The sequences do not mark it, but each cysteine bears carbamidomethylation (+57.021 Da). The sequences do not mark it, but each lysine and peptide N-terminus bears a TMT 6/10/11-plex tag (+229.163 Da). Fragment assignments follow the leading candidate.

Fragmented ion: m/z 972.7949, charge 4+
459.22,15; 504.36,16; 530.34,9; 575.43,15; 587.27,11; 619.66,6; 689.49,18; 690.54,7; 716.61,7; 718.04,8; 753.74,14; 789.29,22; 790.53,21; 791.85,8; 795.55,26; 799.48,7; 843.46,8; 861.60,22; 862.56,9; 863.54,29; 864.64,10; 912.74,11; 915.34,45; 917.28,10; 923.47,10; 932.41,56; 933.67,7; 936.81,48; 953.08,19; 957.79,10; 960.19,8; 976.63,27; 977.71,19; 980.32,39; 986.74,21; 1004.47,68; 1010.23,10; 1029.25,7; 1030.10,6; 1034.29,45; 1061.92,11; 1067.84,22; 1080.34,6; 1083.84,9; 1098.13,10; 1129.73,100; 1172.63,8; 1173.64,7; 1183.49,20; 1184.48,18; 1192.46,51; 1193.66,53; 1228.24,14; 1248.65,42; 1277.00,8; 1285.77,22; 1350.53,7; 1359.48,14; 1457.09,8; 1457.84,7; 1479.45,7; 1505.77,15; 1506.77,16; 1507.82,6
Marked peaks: none made
ID: unassigned
Measured neutral mass: 3887.150 Da

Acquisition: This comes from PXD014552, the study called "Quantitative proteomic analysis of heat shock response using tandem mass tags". The sample analysed here came from Saccharomyces cerevisiae. Conditions of this sample: run type: fraction series; method: TMT 2-plex, multinotch SPS-MS3, Orbitrap Fusion; fraction: super-fraction 9. Fragment m/z values are accurate only to about 0.5.